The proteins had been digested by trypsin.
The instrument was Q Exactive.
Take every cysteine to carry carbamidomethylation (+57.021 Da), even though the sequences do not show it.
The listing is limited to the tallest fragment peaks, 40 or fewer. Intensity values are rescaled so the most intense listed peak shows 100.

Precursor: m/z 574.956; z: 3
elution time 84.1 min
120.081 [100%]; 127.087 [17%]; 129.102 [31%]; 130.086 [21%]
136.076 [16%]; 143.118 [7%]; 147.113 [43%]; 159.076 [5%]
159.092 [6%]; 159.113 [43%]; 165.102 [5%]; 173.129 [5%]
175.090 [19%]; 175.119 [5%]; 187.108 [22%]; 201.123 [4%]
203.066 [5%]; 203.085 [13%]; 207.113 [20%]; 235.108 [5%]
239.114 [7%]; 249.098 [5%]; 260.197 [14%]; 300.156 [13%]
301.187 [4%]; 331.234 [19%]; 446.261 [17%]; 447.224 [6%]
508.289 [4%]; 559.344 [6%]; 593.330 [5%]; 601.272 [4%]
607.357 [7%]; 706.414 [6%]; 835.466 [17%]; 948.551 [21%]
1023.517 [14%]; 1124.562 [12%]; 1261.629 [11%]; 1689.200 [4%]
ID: VSFQHTGMEFIDALK
Posterior probability: 0.99
Mods: none
Monoisotopic mass: 1721.8447 Da
Backbone bonds with an ion: 10 of 14
Order taken from the database: V1-S2, F3-Q4, G7-E9
Ion assignments:
imm(F)	120.081
a2	159.113
y1	147.113
y1-18	129.102
b2	187.108
y1-17	130.086
internal SF-28	207.113
y3	331.234
y4	446.261
y9	1023.517
y2	260.197
internal IDA	300.156
y10	1124.562
y11	1261.629
internal HT	239.114
y5	559.344
y6	706.414
internal FIDA	447.224
internal SF	235.108
internal TG	159.076